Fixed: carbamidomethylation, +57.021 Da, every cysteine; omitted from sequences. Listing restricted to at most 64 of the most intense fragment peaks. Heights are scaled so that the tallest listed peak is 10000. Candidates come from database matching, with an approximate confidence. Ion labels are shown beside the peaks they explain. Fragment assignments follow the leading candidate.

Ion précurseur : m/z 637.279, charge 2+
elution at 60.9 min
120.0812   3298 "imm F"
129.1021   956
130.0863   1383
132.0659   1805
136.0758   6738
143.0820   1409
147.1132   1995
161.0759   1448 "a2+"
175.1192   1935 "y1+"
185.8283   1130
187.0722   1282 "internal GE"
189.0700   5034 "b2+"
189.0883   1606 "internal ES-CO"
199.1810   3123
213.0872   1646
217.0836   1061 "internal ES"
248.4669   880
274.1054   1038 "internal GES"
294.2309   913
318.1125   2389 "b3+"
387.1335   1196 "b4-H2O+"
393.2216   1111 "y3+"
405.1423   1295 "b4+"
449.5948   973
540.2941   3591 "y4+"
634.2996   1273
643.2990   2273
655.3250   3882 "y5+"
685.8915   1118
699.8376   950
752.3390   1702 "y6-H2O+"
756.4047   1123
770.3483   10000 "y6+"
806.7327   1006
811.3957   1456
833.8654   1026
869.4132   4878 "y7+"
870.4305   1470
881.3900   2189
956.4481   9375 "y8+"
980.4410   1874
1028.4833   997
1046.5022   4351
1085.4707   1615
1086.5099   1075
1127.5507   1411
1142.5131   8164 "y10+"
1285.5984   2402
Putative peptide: MGESVDDFFAR
How sure: 0.99
Alternatives: none
Modified residues: none; Formula: C55H80N14O19S; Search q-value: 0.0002; From protein: Alpha-mannosidase (AO090005001458, Q2UPY6); Residues: 525-535; Order not fixed by the main ion series: F9-A10

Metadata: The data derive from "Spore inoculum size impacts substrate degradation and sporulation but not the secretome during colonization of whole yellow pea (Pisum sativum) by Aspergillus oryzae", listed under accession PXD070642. The study covers Lathyrus oleraceus and Aspergillus oryzae RIB40. The study asks how spore inoculum size affects solid-state fermentation of whole yellow pea by Aspergillus oryzae, grown for 7 days. Aqueous extracts of colonized peas from different inoculum sizes were compared by secretome proteomics, alongside enzyme assays, colonization, biomass loss and sporulation. Sample conditions: material: aqueous extract of colonized pea; time: 7 days; medium: whole yellow pea (solid-state fermentation). The digestion used trypsin. Data acquired on Orbitrap Exploris 480.